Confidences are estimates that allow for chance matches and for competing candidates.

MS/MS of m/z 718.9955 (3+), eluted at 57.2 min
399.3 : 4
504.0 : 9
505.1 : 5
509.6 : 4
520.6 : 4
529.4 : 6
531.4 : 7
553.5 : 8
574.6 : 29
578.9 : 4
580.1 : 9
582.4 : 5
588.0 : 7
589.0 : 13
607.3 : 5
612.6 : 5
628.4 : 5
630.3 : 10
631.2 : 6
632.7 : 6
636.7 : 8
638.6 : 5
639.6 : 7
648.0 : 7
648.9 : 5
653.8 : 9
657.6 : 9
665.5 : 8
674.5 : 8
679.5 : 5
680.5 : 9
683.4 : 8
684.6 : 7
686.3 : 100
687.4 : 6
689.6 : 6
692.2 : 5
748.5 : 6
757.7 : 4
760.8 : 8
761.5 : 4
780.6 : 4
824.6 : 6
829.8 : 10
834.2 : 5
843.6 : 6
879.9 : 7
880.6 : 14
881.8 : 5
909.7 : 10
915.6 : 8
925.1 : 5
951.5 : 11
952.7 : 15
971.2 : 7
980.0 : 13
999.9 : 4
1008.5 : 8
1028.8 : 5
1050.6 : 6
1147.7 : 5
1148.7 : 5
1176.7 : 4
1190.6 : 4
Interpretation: VPEGDHIMEPVAYHC(+57.02)IC(+57.02)K (very strong)
Mods: carbamidomethylation on C15 and carbamidomethylation on C17
Molecular formula: C93H143N25O28S3
Theoretical neutral mass: 2153.9697 Da
Matched intensity: 45%
Backbone bonds with an ion: 12 of 17
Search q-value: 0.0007
Measured neutral mass: 2153.965 Da
Labelled peaks:
ion	m/z
y4	580.1
y6	880.6
y7	951.5
y8	1050.6
y9	1147.7
y9++	574.6
y12++	760.8
y13++	829.8
y15++	915.6
y16++	980.0
y16+++	653.8
y17+++	686.3
b7	748.5
b9	1008.5
b16++	925.1
y6 isotope	881.8

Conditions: The sample under study is from Drosophila melanogaster. Enzymatic digestion was performed using trypsin. Instrument used: LTQ Orbitrap Elite. Fragmentation used: CID. The fragment scans are low resolution (about ±0.5 m/z).